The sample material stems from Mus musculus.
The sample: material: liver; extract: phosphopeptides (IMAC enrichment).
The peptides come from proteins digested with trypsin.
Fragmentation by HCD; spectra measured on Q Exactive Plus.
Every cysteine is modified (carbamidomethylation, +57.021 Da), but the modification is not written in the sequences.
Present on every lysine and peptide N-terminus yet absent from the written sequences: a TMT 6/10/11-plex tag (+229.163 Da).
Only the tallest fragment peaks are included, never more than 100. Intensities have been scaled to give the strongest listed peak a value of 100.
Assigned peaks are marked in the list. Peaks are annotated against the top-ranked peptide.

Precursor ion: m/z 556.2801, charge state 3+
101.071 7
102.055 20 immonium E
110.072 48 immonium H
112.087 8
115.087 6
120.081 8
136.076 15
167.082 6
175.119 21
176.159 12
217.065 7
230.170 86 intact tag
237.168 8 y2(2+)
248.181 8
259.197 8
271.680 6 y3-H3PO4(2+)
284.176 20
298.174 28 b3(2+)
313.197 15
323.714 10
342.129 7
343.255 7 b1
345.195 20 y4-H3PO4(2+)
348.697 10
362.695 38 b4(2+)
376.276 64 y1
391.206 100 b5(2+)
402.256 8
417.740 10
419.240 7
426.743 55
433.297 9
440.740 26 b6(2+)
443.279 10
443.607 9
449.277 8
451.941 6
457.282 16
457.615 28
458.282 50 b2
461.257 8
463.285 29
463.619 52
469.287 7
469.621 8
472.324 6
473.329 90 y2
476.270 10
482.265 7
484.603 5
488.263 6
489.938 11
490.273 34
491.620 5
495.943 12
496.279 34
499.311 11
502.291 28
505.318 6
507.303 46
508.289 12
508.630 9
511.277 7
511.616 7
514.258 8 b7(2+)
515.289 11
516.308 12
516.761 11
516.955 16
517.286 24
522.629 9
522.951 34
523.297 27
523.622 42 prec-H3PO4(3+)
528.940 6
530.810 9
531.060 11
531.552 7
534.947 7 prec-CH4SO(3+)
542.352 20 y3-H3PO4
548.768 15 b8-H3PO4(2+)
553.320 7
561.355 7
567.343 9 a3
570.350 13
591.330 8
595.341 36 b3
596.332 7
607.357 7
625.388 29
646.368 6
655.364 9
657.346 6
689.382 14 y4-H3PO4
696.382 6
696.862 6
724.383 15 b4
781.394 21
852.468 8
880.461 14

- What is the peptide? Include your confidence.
  LDHEGVM[+15.9949]S[+79.9663]PK
P(correct): 0.99
Not ruled out: -

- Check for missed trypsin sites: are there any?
  Zero.